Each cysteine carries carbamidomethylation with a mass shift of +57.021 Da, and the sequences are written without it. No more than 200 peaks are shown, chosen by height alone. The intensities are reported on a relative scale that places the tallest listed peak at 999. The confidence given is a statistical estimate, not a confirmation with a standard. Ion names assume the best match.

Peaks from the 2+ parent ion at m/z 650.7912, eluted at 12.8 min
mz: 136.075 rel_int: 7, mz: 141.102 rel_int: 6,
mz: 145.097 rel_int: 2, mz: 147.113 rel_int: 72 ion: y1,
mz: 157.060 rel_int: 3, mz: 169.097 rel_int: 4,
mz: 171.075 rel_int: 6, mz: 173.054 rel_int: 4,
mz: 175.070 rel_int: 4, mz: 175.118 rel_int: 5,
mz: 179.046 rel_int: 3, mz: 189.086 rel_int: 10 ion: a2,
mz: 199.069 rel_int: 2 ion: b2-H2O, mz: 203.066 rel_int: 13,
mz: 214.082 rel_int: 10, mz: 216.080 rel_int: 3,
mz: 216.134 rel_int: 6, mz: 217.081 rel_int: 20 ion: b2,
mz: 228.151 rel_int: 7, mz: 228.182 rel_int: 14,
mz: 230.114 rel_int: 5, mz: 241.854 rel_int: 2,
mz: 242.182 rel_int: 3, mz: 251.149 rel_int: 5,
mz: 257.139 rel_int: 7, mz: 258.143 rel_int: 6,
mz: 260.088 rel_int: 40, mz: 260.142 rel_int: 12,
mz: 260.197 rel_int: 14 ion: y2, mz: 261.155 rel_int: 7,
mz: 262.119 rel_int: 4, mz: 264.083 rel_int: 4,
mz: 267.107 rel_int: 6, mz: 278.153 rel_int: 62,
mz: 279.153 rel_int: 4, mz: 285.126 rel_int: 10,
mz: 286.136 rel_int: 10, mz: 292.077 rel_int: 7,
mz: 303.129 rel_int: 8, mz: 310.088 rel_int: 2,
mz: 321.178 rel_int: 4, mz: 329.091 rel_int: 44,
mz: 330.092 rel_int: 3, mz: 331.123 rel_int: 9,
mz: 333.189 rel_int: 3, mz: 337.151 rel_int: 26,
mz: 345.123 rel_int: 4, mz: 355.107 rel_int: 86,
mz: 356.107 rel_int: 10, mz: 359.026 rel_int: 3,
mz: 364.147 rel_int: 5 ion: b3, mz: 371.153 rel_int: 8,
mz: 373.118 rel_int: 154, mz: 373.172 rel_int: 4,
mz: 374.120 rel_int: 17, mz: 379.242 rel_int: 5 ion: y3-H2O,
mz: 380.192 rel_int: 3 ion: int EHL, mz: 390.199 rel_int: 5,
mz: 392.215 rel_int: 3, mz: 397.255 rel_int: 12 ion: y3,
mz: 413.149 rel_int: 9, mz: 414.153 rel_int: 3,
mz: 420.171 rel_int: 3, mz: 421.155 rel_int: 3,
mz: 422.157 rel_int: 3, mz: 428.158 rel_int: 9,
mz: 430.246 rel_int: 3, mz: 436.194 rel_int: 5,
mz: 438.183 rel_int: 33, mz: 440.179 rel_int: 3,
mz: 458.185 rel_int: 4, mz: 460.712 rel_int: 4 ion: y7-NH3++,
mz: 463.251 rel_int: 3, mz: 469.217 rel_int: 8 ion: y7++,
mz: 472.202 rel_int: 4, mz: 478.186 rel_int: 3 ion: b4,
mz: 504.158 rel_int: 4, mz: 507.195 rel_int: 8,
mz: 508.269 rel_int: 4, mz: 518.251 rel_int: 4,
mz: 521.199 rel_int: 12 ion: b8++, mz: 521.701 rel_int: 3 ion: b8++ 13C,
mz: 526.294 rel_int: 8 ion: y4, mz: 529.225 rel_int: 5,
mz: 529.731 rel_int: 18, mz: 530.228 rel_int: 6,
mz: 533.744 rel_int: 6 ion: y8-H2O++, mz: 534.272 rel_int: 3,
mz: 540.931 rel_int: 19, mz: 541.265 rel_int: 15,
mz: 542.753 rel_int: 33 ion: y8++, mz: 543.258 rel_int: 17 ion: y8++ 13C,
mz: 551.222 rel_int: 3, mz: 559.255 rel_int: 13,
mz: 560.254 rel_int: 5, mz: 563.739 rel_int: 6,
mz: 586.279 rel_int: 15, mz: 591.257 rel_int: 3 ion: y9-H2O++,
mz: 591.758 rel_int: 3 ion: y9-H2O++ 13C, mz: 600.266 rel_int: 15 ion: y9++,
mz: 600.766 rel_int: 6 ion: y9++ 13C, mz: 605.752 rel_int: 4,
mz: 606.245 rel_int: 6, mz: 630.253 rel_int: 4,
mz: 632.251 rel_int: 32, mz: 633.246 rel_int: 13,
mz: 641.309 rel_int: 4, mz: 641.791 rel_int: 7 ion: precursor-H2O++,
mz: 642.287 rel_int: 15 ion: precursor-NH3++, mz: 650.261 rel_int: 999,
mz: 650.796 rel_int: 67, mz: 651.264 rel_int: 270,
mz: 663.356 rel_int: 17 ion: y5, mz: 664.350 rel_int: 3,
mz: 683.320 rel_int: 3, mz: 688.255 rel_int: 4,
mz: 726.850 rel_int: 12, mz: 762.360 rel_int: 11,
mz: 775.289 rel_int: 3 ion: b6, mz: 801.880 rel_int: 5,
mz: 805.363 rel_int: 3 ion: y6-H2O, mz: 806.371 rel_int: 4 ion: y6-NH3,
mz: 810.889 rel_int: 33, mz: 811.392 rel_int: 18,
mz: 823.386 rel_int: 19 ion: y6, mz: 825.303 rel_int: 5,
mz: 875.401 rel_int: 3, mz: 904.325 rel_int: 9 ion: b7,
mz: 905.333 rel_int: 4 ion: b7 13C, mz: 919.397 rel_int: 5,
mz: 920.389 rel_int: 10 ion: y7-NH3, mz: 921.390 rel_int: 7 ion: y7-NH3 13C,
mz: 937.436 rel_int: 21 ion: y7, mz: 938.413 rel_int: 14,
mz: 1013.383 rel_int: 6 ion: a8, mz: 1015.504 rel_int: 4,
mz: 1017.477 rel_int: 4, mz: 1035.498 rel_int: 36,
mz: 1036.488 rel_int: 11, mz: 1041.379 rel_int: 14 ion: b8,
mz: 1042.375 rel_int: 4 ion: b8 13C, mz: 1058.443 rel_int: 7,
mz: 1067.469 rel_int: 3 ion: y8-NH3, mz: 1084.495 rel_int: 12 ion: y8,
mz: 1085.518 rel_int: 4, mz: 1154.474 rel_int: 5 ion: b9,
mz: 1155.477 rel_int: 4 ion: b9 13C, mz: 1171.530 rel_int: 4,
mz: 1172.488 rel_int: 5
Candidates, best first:
* TDFNCHEHLK	0.99
Error: +0.9 ppm
Matched intensity: 15%
Protein: WAP four-disulfide core domain 8 (WFDC8, F6WMJ9)
Location: 67-76
Protein's organism: Equus caballus
Observed mass: 1299.568 Da
Further peaks fit a co-eluting peptide: SDGAPASDSKPSSTEAAASSK/3 at m/z 650.97, with b2 203.066, b3 260.088, y3 321.178, b4 331.123, y4 392.215, y5 463.251, y11 1035.498

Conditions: The origin of the sample is Equus caballus. Sample conditions: material: seminal plasma. Peptides were generated by digestion with trypsin. Acquisition details: instrument Q Exactive HF, fragmentation HCD.